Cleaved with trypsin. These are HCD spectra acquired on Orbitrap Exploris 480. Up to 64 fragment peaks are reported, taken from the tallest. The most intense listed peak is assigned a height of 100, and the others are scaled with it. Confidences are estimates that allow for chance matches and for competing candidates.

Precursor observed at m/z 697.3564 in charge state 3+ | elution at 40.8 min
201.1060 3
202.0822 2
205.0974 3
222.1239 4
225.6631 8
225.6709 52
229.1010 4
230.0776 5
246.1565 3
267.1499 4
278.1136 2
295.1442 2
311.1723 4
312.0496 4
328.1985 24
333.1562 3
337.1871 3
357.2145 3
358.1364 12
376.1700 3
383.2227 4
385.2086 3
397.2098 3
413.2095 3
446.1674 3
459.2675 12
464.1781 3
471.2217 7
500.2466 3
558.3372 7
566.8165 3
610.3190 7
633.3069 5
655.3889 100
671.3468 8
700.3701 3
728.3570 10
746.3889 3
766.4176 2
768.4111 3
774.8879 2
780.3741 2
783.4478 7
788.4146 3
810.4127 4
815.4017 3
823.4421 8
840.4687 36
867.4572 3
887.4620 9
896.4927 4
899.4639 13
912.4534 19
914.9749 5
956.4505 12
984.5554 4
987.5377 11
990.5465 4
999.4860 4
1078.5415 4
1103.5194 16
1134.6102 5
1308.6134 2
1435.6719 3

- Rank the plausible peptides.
  1. NDQLKEPMFFGQPVNVAR, 0.99

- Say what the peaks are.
  201.1060 PM-CO internal, 202.0822 a2, 205.0974 FG internal, 229.1010 PM internal, 230.0776 b2, 246.1565 y2, 267.1499 FF-CO internal, 295.1442 FF internal, 311.1723 PVN internal, 328.1985 y6²⁺, 333.1562 FGQ internal, 358.1364 b3, 376.1700 PMF internal, 413.2095 b7²⁺, 459.2675 y4, 471.2217 b4, 558.3372 y5, 655.3889 y6, 728.3570 b6, 766.4176 y7-NH3, 783.4478 y7, 823.4421 y8-NH3, 840.4687 y8, 956.4505 b8, 987.5377 y9, 1103.5194 b9, 1134.6102 y10, 1435.6719 b12